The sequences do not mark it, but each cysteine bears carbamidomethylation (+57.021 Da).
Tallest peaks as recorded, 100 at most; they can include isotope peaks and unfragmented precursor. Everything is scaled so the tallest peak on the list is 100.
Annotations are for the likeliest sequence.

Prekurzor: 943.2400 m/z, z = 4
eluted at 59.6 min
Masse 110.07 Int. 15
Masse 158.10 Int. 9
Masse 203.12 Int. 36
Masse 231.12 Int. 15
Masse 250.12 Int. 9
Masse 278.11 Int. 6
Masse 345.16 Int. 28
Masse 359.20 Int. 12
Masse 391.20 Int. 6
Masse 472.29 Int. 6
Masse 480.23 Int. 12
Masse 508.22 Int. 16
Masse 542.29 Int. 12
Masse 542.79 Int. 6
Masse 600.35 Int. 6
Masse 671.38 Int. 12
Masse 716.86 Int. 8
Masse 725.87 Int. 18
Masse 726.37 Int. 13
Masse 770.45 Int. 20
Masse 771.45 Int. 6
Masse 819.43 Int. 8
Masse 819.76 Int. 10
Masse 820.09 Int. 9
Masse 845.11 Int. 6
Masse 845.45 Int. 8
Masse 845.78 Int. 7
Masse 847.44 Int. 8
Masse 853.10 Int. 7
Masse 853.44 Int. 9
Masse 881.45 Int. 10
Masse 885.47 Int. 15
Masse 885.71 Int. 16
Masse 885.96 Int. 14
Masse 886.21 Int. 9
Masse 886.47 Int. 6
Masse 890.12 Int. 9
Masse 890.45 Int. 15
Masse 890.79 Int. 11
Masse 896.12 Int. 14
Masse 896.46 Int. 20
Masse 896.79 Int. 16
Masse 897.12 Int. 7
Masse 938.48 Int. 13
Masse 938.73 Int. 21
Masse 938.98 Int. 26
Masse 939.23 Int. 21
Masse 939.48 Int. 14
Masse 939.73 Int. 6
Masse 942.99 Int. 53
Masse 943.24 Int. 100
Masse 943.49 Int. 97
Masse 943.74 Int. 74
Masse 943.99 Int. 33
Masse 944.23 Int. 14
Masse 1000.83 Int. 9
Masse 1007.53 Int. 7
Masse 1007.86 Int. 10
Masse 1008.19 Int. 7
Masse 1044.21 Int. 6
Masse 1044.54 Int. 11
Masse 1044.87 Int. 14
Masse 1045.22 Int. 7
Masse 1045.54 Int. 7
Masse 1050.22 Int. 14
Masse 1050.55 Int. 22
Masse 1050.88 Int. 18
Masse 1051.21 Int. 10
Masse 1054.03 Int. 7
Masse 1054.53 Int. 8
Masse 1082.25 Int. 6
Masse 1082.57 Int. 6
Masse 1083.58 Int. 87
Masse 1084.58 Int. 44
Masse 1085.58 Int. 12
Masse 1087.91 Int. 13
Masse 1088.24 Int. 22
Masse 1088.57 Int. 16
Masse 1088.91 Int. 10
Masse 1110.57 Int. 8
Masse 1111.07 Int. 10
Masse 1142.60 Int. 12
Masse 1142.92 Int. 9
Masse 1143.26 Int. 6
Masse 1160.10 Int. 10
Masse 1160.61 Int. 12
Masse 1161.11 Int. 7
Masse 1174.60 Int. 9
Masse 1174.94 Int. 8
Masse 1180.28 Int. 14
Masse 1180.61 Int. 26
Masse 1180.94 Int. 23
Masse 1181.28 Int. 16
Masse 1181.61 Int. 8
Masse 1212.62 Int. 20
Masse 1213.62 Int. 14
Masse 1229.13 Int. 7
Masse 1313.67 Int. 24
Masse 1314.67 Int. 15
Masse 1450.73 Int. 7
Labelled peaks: 359.20 -> y3 +PSR; 472.29 -> y4 +L; 600.35 -> y5 +Q; 671.38 -> y6 +A; 770.45 -> y7 +V; 1083.58 -> y10 +PTD; 542.29 -> y10²⁺; 1212.62 -> y11 +E; 1313.67 -> y12 +T; 1450.73 -> y13 +H; 725.87 -> y13²⁺; 845.11 -> y22³⁺; 1007.53 -> y26³⁺; 1050.22 -> y27³⁺ +Q; 1087.91 -> y28³⁺ +I; 1180.28 -> y30³⁺ +NY; 885.47 -> y30⁴⁺; 231.12 -> b2 +MV; 345.16 -> b3 +N; 508.22 -> b4 +Y; 1054.03 -> b17²⁺; 1110.57 -> b18²⁺ +L; 1160.10 -> b19²⁺ +V; 819.43 -> b20³⁺ +H; 853.10 -> b21³⁺ +T; 896.12 -> b22³⁺ +E; 716.86 -> y13-H2O²⁺; 203.12 -> a2; 480.23 -> a4; 938.48 -> precursor-H2O⁴⁺; 938.73 -> precursor-NH3⁴⁺; 942.99 -> precursor⁴⁺; 250.12 -> internal NY-CO; 278.11 -> internal NY; 391.20 -> internal NYI; 110.07 -> immonium H; 542.79 -> y10²⁺ 13C; 726.37 -> y13²⁺ 13C; 771.45 -> y7 13C; 819.76 -> b20³⁺ 13C; 820.09 -> b20³⁺ 13C2; 845.45 -> y22³⁺ 13C; 845.78 -> y22³⁺ 13C2; 853.44 -> b21³⁺ 13C; 885.71 -> y30⁴⁺ 13C; 885.96 -> y30⁴⁺ 13C2; 886.21 -> y30⁴⁺ 13C3; 896.46 -> b22³⁺ 13C; 896.79 -> b22³⁺ 13C2; 897.12 -> b22³⁺ 13C3; 938.98 -> precursor-NH3⁴⁺ 13C; 939.23 -> precursor-NH3⁴⁺ 13C2; 939.48 -> precursor-NH3⁴⁺ 13C3; 943.24 -> precursor⁴⁺ 13C; 943.49 -> precursor⁴⁺ 13C2; 943.74 -> precursor⁴⁺ 13C3; 1007.86 -> y26³⁺ 13C; 1008.19 -> y26³⁺ 13C2; 1050.55 -> y27³⁺ 13C; 1050.88 -> y27³⁺ 13C2; 1051.21 -> y27³⁺ 13C3; 1054.53 -> b17²⁺ 13C; 1084.58 -> y10 13C; 1085.58 -> y10 13C2; 1088.24 -> y28³⁺ 13C; 1088.57 -> y28³⁺ 13C2; 1088.91 -> y28³⁺ 13C3; 1111.07 -> b18²⁺ 13C; 1160.61 -> b19²⁺ 13C; 1161.11 -> b19²⁺ 13C2; 1180.61 -> y30³⁺ 13C; 1180.94 -> y30³⁺ 13C2; 1181.28 -> y30³⁺ 13C3; 1213.62 -> y11 13C; 1314.67 -> y12 13C
Match: MVNYIQMKLDLERETIELVHTEPTDVAQLPSR at M+1 (fairly confident, 90%)
Mods: none
Molecular formula: C164H270N44O53S2
Taxon: Homo sapiens
Order taken from the database: M1-V2, M7-D10, L11-E17, P23-D25, P30-R32

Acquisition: The sample was prepared from Homo sapiens. Digestion enzyme: trypsin. Tandem mass spectra were obtained by HCD.